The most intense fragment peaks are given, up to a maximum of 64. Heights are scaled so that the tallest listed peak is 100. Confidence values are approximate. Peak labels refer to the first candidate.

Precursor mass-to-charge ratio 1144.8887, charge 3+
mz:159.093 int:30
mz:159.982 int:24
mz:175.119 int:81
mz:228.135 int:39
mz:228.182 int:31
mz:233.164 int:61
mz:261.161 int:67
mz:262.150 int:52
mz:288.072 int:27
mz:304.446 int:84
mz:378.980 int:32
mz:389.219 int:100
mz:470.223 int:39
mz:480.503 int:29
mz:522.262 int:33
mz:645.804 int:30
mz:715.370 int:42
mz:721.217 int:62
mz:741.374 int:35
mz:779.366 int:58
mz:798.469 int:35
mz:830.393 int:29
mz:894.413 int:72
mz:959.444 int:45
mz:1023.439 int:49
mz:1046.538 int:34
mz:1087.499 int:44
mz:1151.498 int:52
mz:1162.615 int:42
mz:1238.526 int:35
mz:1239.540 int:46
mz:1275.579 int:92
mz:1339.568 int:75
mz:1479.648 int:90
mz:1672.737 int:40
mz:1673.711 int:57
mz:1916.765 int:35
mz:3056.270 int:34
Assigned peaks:
* 175.119 = y1+
* 262.150 = y2+
* 522.262 = y4+
* 779.366 = y6+
* 894.413 = y7+
* 1023.439 = y8+
* 1151.498 = y9+
* 1238.526 = y10+
* 1339.568 = y11+
* 1672.737 = y14+
* 261.161 = b2+
* 389.219 = b3+
* 1046.538 = b10+
* 715.370 = y6-CH4SO+
* 830.393 = y7-CH4SO+
* 959.444 = y8-CH4SO+
* 1087.499 = y9-CH4SO+
* 1275.579 = y11-CH4SO+
* 233.164 = a2+
* 228.135 = int QV
* 1239.540 = y10+ M+1
Peptide matches:
1) LFQVSTLDAALSGTLSGVEGFTSQEDQEM(ox)LSR (prob. 90%)
Modifications: oxidation on M29 | Formula: C146H234N38O55S | Monoisotopic mass: 3431.6402 Da | Matched intensity: 62% | Backbone bonds with an ion: 13 of 31 | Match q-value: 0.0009 | Protein match: DNA replication licensing factor MCM5 (MCM5, P33992) | Measured neutral mass: 3431.644 Da | Order not shown by the fragments: L1-F2, V4-A10, L11-V18, E19-F21, Q27-E28, M29-L30

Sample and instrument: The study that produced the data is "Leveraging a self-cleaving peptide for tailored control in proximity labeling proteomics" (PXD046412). The sample is from Homo sapiens. Experimental condition: material: cells; extract: streptavidin pull-down of biotinylated proteins. Digestion of the proteins employed trypsin. The instrument was Q Exactive HF. Peaks come from MaxQuant's processed lists, in which most multiply charged fragments are given as 1+.